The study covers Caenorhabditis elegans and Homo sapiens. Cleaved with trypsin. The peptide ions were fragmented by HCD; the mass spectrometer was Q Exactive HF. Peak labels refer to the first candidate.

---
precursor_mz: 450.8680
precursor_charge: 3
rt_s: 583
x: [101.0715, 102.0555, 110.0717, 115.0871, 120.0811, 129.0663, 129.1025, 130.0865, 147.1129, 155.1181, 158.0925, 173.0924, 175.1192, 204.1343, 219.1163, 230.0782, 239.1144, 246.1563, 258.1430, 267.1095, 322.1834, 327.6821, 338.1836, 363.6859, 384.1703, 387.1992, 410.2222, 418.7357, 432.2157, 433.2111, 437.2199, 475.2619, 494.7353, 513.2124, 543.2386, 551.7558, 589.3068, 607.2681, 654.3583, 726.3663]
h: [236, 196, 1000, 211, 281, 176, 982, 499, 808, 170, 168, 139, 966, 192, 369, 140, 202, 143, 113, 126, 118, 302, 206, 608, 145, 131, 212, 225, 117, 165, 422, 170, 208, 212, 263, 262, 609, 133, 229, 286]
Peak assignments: 175.1192 y1 +R | 475.2619 y3 +NK[+58.0055] | 589.3068 y4 +N | 726.3663 y5 +H | 363.6859 y5^2 | 437.2199 y6^2 +F | 494.7353 y7^2 +D | 551.7558 y8^2 +N | 158.0925 y1-17 | 543.2386 y8-17^2 | 230.0782 int(ND) | 110.0717 imm. H | 120.0811 imm. F
Top hit: M[+15.9949]TNDFHNNK[+58.0055]R
Confidence: likely
Observed mass: 1349.582 Da